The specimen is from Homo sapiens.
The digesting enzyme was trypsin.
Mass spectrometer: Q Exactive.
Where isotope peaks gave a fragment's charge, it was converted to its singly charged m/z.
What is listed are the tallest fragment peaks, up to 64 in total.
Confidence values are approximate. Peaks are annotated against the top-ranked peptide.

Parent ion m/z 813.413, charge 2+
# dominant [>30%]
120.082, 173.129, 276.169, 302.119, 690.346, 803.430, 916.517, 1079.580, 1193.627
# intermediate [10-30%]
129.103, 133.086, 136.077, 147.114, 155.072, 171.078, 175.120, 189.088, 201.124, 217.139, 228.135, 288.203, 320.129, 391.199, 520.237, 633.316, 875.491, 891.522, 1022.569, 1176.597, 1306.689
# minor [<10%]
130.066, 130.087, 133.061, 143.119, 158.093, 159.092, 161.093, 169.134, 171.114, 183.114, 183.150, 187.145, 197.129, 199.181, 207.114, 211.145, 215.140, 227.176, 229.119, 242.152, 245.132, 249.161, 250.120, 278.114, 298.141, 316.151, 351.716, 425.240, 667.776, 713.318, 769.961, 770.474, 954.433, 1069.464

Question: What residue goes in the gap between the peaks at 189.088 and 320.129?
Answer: The residue mass of methionine (M) is 131.040, which matches the gap of 131.041.

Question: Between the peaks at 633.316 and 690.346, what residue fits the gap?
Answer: Measured gap 57.030 versus residue mass 57.021: a match to glycine (G).

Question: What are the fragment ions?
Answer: 136.077 imm. Y; 143.119 internal LG-CO; 158.093 y1-NH3; 161.093 a2; 171.078 b2-H2O; 171.114 internal LG; 175.120 y1; 189.088 b2; 199.181 internal LL-CO; 217.139 internal MI-CO; 227.176 internal LL; 228.135 internal IN; 245.132 internal MI; 250.120 internal NY-CO; 276.169 y2; 278.114 internal NY; 302.119 b3-H2O; 320.129 b3; 391.199 y3; 520.237 y4; 633.316 y5; 690.346 y6; 803.430 y7; 916.517 y8; 1079.580 y9; 1176.597 y10-NH3; 1193.627 y10

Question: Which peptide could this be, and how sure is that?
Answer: STMINYLLGLEN(deam)TR (high, 99%)

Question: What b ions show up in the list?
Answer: b2 and b3.